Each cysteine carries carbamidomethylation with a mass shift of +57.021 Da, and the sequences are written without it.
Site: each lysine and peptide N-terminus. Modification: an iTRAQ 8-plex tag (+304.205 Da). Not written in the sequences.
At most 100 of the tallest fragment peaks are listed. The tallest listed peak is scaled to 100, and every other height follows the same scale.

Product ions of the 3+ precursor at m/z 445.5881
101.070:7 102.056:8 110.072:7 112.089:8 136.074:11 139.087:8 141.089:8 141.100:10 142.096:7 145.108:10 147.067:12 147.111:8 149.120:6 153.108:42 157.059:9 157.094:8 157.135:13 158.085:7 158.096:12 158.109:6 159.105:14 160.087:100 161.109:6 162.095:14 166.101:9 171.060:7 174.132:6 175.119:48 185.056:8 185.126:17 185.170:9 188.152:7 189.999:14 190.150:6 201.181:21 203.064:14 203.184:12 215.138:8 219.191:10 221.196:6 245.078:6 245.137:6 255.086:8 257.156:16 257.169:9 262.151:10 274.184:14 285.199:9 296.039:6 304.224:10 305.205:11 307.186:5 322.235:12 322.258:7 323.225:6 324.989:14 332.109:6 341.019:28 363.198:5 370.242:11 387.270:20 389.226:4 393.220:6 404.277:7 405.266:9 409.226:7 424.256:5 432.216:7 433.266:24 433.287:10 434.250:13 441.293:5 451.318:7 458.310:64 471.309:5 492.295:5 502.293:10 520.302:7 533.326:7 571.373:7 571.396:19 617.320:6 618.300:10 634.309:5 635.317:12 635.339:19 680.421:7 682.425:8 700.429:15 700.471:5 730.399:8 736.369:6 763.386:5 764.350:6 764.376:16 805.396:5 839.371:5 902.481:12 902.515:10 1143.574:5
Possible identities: {"QSDELALVR": "99%"}
Mods: only the fixed ones
Chemical formula: C50[13C]7H99N16[15N]O19
Calculated mass: 1333.7508 Da
Error: -6.3 ppm
Share of listed intensity explained: 29%
Bond coverage: 8 of 8
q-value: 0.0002
Protein's organism: Mus musculus
Order not fixed by the main ion series: none
Annotated peaks:
| m/z | ion |
|---|---|
| 458.310 | y4 |
| 175.119 | y1 |
| 433.266 | b1 |
| 387.270 | y3 |
| 571.396 | y5 |
| 635.339 | b3 |
| 257.156 | y2-NH3 |
| 764.376 | b4 |
| 700.429 | y6 |
| 274.184 | y2 |
| 902.481 | y8 |
| 370.242 | y3-NH3 |
| 502.293 | b2-H2O |
| 618.300 | b3-NH3 |
| 682.425 | y6-H2O |
| 102.056 | immonium E |
| 101.070 | immonium Q |
| 520.302 | b2 |
| 332.109 | int. SDE |
| 617.320 | b3-H2O |

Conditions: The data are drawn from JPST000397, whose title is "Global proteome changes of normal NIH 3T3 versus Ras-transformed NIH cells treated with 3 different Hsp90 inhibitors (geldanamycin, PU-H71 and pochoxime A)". Sample origin: Mus musculus. Sample details: material: cultured fibroblast cells; time: 24 h treatment; medium: DMEM with 10% fetal bovine serum; mixed in run: normal NIH-3T3 and Ras-transformed NIH-3T3 cells treated with vehicle (DMSO), geldanamycin, PU-H71 or pochoxime A. Digestion of the proteins employed trypsin. Data were collected on TripleTOF 5600.